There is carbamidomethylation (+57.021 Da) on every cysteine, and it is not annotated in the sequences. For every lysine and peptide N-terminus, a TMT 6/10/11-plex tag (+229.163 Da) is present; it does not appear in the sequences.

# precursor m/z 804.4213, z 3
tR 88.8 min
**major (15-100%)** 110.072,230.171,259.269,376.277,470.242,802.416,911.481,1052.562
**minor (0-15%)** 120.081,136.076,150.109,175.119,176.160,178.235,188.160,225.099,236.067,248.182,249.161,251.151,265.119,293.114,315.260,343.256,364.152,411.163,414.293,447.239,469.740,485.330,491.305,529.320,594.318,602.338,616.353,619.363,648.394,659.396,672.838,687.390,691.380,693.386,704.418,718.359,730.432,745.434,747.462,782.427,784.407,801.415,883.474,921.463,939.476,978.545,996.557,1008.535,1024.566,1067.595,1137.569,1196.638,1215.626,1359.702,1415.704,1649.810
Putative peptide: LADSADHLYEALTYQDK (confidence 99%)
Theoretical neutral mass: 2410.2422 Da; Cleavages seen: 16 of 16; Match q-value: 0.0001; Protein: Oligopeptidase PepF (pepF, O31605); Protein's organism: Bacillus subtilis; Measured neutral mass: 2410.242 Da; Order not shown by the fragments: none
Peak identities: 376.277 y1 +K | 491.305 y2 +D | 619.363 y3 +Q | 782.427 y4 +Y | 883.474 y5 +T | 996.557 y6 +L | 1067.595 y7 +A | 1196.638 y8 +E | 1359.702 y9 +Y | 343.256 b1 +L | 414.293 b2 +A | 529.320 b3 +D | 616.353 b4 +S | 687.390 b5 +A | 802.416 b6 +D | 939.476 b7 +H | 470.242 b7^2 | 1052.562 b8 +L | 1215.626 b9 +Y | 672.838 b10^2 +E | 1415.704 b11 +A | 602.338 y3-NH3 | 978.545 y6-H2O | 784.407 b6-H2O | 921.463 b7-H2O | 315.260 a1 | 659.396 a5 | 911.481 a7 | 1024.566 a8 | 251.151 internal-HL | 265.119 internal-TY | 293.114 internal-YE | 364.152 internal-YEA | 411.163 internal-SADH | 110.072 imm. H | 136.076 imm. Y | 230.171 whole tag

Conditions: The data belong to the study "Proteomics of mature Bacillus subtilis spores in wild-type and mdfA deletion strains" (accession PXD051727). The material is from Bacillus subtilis PY79. Sample details: strain: PY79; material: mature spores; extract: high pH reversed-phase peptide fraction; fraction: 3. For digestion, trypsin was used. Measurements were performed with Orbitrap Fusion as the instrument.